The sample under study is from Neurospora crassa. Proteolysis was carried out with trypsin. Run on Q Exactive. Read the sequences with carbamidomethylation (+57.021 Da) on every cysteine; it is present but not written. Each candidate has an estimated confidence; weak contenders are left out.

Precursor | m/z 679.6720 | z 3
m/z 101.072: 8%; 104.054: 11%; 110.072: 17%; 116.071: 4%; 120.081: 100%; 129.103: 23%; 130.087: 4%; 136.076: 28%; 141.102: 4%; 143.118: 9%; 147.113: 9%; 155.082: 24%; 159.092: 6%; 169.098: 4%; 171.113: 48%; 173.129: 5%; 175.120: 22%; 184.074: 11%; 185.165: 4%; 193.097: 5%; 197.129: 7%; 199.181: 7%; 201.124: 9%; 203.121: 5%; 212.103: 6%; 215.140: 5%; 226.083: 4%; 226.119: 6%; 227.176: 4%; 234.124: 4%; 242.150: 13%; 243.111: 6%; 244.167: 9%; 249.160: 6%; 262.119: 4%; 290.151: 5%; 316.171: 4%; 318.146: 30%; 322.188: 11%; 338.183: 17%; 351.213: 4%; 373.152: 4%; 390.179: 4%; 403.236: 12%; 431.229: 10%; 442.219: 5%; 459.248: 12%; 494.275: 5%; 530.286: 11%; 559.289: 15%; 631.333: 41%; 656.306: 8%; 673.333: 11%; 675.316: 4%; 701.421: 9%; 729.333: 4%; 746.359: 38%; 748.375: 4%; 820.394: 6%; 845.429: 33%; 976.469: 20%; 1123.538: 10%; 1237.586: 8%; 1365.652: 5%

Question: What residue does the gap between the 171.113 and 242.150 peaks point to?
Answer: A gap of 71.037 fits alanine (A), residue mass 71.037.

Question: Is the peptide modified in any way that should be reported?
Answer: None.

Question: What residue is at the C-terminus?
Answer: Arginine (R).

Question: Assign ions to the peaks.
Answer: Imm-Q = 101.07; Imm-M = 104.05; Imm-H = 110.07; Imm-F = 120.08; Imm-Y = 136.08; AP-CO internal = 141.10; a2 = 143.12; PG internal = 155.08; AP internal = 169.10; b2 = 171.11; y1 = 175.12; GAP internal = 226.12; NF-CO internal = 234.12; b3 = 242.15; QN internal = 243.11; NF internal = 262.12; y5 2+ = 316.17; PGY internal = 318.15; y2 = 322.19; QNF internal = 390.18; PGYI internal = 431.23; y3-NH3 = 442.22; y3 = 459.25; y4 = 530.29; b6 = 559.29; y5 = 631.33; PGYIQN internal = 673.33; y6-NH3 = 729.33; y6 = 746.36; y7 = 845.43; y8 = 976.47; y9 = 1123.54; y10 = 1237.59; y11 = 1365.65

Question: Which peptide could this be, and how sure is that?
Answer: LGAPGYIQNFMVDTAHFR [99%]

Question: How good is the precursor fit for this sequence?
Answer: Calculation gives m/z 679.6719, hence an error of +0.2 ppm.